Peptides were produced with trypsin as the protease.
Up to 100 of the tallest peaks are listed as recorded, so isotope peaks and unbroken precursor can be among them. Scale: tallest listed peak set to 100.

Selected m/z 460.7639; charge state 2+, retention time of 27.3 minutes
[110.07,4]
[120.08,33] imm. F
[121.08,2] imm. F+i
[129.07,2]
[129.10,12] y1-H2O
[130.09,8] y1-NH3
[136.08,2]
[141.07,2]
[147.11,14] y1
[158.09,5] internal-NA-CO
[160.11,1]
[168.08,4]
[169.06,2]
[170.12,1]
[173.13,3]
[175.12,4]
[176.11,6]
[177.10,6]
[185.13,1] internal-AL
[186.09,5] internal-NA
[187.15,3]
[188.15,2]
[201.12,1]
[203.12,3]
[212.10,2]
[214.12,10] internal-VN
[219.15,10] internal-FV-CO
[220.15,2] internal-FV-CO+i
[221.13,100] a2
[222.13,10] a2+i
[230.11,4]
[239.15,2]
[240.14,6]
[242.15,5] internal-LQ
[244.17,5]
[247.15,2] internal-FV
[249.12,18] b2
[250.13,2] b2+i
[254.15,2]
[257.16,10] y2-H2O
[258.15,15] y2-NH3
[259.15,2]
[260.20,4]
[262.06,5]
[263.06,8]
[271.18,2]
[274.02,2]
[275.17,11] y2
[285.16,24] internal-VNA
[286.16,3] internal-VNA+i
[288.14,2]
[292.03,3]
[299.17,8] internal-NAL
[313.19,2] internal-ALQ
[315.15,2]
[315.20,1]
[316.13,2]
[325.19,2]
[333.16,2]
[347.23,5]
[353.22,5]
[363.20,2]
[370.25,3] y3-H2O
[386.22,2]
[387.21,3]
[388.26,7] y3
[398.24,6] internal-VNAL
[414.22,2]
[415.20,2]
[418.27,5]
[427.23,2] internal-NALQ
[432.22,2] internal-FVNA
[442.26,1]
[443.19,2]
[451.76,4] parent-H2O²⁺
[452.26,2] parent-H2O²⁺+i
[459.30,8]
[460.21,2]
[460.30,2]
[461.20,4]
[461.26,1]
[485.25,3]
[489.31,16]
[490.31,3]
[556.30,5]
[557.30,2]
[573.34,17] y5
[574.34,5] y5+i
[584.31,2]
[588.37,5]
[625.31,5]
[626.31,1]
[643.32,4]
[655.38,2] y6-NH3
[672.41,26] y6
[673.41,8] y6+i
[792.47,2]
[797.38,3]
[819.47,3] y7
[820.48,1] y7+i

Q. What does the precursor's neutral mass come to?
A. With 1.00728 as the proton mass, (m/z − 1.00728) × 2 = 919.513 Da.

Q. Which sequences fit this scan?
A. TFVNALQK
Confidence: 99%

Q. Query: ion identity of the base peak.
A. Assignment for m/z 221.13: a2, i.e. the first 2 residues (TF), charge 1+, minus CO.

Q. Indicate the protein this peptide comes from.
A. Eukaryotic translation initiation factor 3 subunit E (eIF3e, O77410), residues 110 to 117.

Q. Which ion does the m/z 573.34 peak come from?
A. The peak at m/z 573.34 is assigned to y5, which represents the last 5 residues (NALQK), charge 1+.

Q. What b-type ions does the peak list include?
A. b2.